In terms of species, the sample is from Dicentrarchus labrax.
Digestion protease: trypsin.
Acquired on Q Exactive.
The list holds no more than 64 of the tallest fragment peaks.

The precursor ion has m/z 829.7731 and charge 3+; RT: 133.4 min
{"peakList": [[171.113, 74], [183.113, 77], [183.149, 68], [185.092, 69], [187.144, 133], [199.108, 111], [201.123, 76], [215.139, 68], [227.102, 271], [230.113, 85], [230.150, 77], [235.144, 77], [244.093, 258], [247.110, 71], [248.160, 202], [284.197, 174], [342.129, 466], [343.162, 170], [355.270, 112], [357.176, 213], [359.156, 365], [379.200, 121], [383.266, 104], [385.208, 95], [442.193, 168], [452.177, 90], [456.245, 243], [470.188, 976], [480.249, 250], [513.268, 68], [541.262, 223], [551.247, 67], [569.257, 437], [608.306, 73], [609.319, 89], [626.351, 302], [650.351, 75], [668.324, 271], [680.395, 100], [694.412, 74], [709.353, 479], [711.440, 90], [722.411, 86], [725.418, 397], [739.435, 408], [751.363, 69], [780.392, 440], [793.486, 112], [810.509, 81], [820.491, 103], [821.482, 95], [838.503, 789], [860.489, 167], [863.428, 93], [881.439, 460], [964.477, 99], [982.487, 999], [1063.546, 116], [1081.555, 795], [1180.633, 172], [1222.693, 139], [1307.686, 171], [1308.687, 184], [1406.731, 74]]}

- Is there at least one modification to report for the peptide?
  Nope.

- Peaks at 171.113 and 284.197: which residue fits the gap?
  The spacing of 113.084 matches leucine or isoleucine (L/I), whose residue mass is 113.084.

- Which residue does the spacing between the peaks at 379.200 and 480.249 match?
  With a residue mass of 101.048, threonine (T) matches the gap of 101.049.

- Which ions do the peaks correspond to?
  {"b2+": 171.113, "int(VT-H2O)": 183.113, "int(PE-CO)": 199.108, "int(VT)": 201.123, "int(PE)": 227.102, "int(TQ)": 230.113, "y2-H2O+": 230.150, "int(DQ)": 244.093, "y2+": 248.160, "b3+": 284.197, "int(PED)": 342.129, "int(VDQ)": 343.162, "a4+": 355.270, "int(DQL)": 357.176, "y3+": 379.200, "b4+": 383.266, "int(GLVD)": 385.208, "int(LVDQ)": 456.245, "int(PEDQ)": 470.188, "y4+": 480.249, "int(PEDQV)": 569.257, "y5+": 608.306, "b6-NH3+": 609.319, "b6+": 626.351, "int(PEDQVV)": 668.324, "y6+": 709.353, "a7+": 711.440, "b7-NH3+": 722.411, "b7+": 739.435, "y7+": 780.392, "a8+": 810.509, "b8-H2O+": 820.491, "b8-NH3+": 821.482, "b8+": 838.503, "y8-H2O+": 863.428, "y8+": 881.439, "y9-H2O+": 964.477, "y9+": 982.487, "y10-H2O+": 1063.546, "y10+": 1081.555, "y11+": 1180.633, "b12+": 1307.686, "y12+": 1308.687}

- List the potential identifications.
  IGLVDQLVPEDQVVTTATQTMTK (near certain)

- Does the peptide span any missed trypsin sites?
  It has none.